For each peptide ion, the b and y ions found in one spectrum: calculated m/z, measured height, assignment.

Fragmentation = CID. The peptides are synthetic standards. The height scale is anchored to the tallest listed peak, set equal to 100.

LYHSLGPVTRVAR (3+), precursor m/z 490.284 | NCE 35
173.116	1	y3 2+
175.119	2	y1
246.156	1	y2
251.126	1	b4 2+
251.166	1	y4 2+
277.155	5	b2
336.179	1	b6 2+
345.224	1	y3
351.224	1	y6 2+
384.706	1	b7 2+
399.751	9	y7 2+
414.214	28	b3
428.262	34	y8 2+
434.240	1	b8 2+
484.764	52	b9 2+
484.804	52	y9 2+
501.246	5	b4
501.326	5	y4
528.320	100	y10 2+
562.814	1	b10 2+
596.849	73	y11 2+
602.373	1	y5
612.348	4	b11 2+
614.330	10	b5
647.867	2	b12 2+
671.351	3	b6
678.381	10	y12 2+
701.442	1	y6
768.404	1	b7
798.494	1	y7
855.516	1	y8
867.472	1	b8
968.520	1	b9
968.600	1	y9

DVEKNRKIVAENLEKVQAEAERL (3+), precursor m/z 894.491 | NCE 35
288.203	7	y2
309.166	1	y5 2+
344.145	2	b3
408.714	1	y7 2+
417.246	5	y3
435.743	1	b7 2+
458.248	1	y8 2+
472.240	2	b4
488.283	27	y4
492.285	4	b8 2+
522.296	20	y9 2+
541.819	5	b9 2+
577.338	10	b10 2+
586.283	5	b5
617.325	20	y5
641.859	10	b11 2+
643.359	6	y11 2+
688.362	47	y6
698.881	17	b12 2+
700.381	26	y12 2+
742.384	10	b6
755.423	41	b13 2+
764.902	9	y13 2+
800.420	22	y14 2+
816.421	86	y7
819.944	33	b14 2+
849.955	6	y15 2+
870.479	11	b7
883.992	26	b15 2+
906.497	2	y16 2+
915.489	100	y8
933.526	65	b16 2+
970.544	6	y17 2+
983.563	14	b8
1033.074	10	b18 2+
1043.584	44	y9
1048.595	5	y18 2+
1082.632	18	b9
1105.616	9	y19 2+
1133.114	5	b20 2+
1153.669	9	b10
1169.664	6	y20 2+
1172.627	40	y10
1275.685	1	b22 2+
1282.711	20	b11
1283.719	15	y22 2+
1285.711	12	y11
1396.754	4	b12
1399.754	9	y12
1509.838	3	b13
1528.797	2	y13
1599.834	2	y14
1638.881	6	b14
1698.902	1	y15
1766.976	1	b15
1811.986	1	y16

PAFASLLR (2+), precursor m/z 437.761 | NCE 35
169.097	29	b2
175.119	3	y1
244.663	1	y4 2+
280.182	1	y5 2+
288.203	5	y2
316.166	16	b3
353.716	2	y6 2+
387.203	12	b4
389.235	1	y7 2+
401.287	5	y3
474.235	2	b5
488.319	29	y4
559.356	36	y5
587.319	2	b6
700.403	1	b7
706.425	100	y6
777.462	21	y7

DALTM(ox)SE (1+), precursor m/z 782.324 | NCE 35
235.092	3	y2
300.155	4	b3
382.128	41	y3
401.203	10	b4
483.176	89	y4
548.238	100	b5
596.260	54	y5
635.271	93	b6
667.297	12	y6

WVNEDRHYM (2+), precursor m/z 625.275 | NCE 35
286.155	10	b2
313.122	20	y2
361.158	3	y5 2+
400.198	7	b3
450.181	7	y3
469.217	29	b7 2+
482.701	38	y7 2+
529.241	13	b4
532.235	23	y8 2+
550.749	100	b8 2+
606.282	36	y4

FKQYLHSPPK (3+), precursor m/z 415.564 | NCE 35
147.113	8	y1
171.113	1	y3 2+
214.629	2	y4 2+
244.166	51	y2
276.171	15	b2
283.158	10	y5 2+
284.150	1	b4 2+
341.218	19	y3
404.229	9	b3
409.221	100	b6 2+
428.250	27	y4
452.737	12	b7 2+
485.261	28	y8 2+
501.264	20	b8 2+
549.790	39	b9 2+
565.309	24	y5
567.293	5	b4
678.393	1	y6
680.377	4	b5
817.436	1	b6
841.457	1	y7
904.468	1	b7
969.515	1	y8

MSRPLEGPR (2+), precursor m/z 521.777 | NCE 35
175.119	9	y1
219.080	3	b2
229.622	1	y4 2+
272.172	2	y2
286.164	1	y5 2+
293.163	2	b5 2+
329.193	87	y3
334.690	3	y6 2+
357.684	3	b6 2+
375.181	29	b3
386.195	1	b7 2+
412.741	11	y7 2+
434.721	2	b8 2+
456.257	6	y8 2+
458.236	5	y4
472.234	2	b4
571.320	3	y5
585.318	10	b5
668.373	90	y6
714.360	100	b6
771.382	15	b7
824.474	1	y7
868.435	6	b8
911.506	1	y8

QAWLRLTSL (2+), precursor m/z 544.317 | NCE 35
200.103	15	b2
219.134	100	y2
320.182	23	y3
328.187	1	b5 2+
386.182	33	b3
433.266	22	y4
435.253	29	b7 2+
444.769	39	y7 2+
478.769	90	b8 2+
480.287	7	y8 2+
499.266	13	b4
589.367	82	y5
655.367	9	b5
702.451	57	y6
768.452	17	b6
869.499	54	b7
888.530	57	y7
956.531	9	b8
959.567	5	y8

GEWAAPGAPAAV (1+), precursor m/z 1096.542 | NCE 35
357.213	7	y4
373.151	1	b3
428.250	2	y5
444.188	1	b4
485.272	1	y6
515.225	3	b5
582.325	100	y7
612.278	1	b6
653.362	18	y8
669.299	4	b7
724.399	2	y9
740.336	87	b8
837.389	1	b9
908.426	10	b10
910.478	4	y10
979.463	28	b11
1039.521	1	y11

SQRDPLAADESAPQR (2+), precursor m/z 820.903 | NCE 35
303.178	1	y2
372.199	6	b3
384.704	2	b7 2+
400.230	8	y3
401.688	1	y7 2+
420.222	1	b8 2+
437.207	1	y8 2+
471.267	6	y4
472.725	1	y9 2+
487.226	72	b4
529.267	1	y10 2+
542.257	1	b10 2+
558.299	25	y5
585.773	1	b11 2+
621.291	1	b12 2+
669.818	11	b13 2+
687.342	80	y6
697.363	4	b6
713.358	11	y13 2+
733.847	1	b14 2+
768.400	7	b7
777.387	7	y14 2+
802.369	18	y7
839.437	4	b8
873.406	10	y8
944.443	10	y9
954.464	80	b9
1057.527	2	y10
1083.506	15	b10
1154.580	100	y11
1170.539	2	b11
1241.576	12	b12
1269.607	8	y12
1466.687	3	b14

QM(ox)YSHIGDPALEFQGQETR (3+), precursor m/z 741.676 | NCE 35
276.101	19	b2
276.167	19	y2
332.131	1	b5 2+
359.678	4	y6 2+
388.673	2	b6 2+
405.209	17	y3
417.184	1	b7 2+
433.212	19	y7 2+
439.165	1	b3
474.698	12	b8 2+
523.224	2	b9 2+
533.268	16	y4
554.275	12	y9 2+
558.743	18	b10 2+
589.794	2	y10 2+
590.289	100	y5
615.285	33	b11 2+
638.320	47	y11 2+
663.255	2	b5
679.806	63	b12 2+
695.833	1	y12 2+
718.348	47	y6
724.344	17	y13 2+
753.340	15	b13 2+
776.340	2	b6
780.886	9	y14 2+
817.369	61	b14 2+
833.361	3	b7
845.880	11	b15 2+
849.416	3	y15 2+
865.416	68	y7
892.932	4	y16 2+
909.909	11	b16 2+
948.388	16	b8
974.431	30	b17 2+
974.463	30	y17 2+
994.459	53	y8
1024.955	13	b18 2+
1045.441	1	b9
1047.981	1	y18 2+
1107.543	15	y9
1116.478	5	b10
1178.580	2	y10
1229.562	5	b11
1275.633	19	y11
1358.604	5	b12
1390.660	1	y12
1447.681	1	y13
1505.673	2	b13

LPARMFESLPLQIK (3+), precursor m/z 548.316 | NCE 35
211.144	1	b2
219.645	1	b4 2+
251.173	1	y4 2+
260.197	1	y2
282.181	1	b3
285.165	1	b5 2+
299.700	22	y5 2+
356.242	3	y6 2+
358.699	2	b6 2+
388.255	1	y3
399.758	1	y7 2+
423.221	13	b7 2+
438.282	1	b4
464.279	1	y8 2+
501.340	4	y4
523.279	29	b9 2+
537.813	1	y9 2+
569.323	1	b5
571.805	1	b10 2+
598.392	100	y5
603.334	1	y10 2+
628.347	1	b11 2+
681.384	1	y11 2+
692.376	3	b12 2+
711.476	3	y6
716.903	22	y12 2+
748.918	1	b13 2+
765.429	32	y13 2+
798.508	9	y7
845.434	4	b7
927.551	1	y8
932.466	10	b8
1045.550	7	b9
1074.619	1	y9
1142.603	1	b10
1205.660	1	y10
1255.687	1	b11
1383.745	1	b12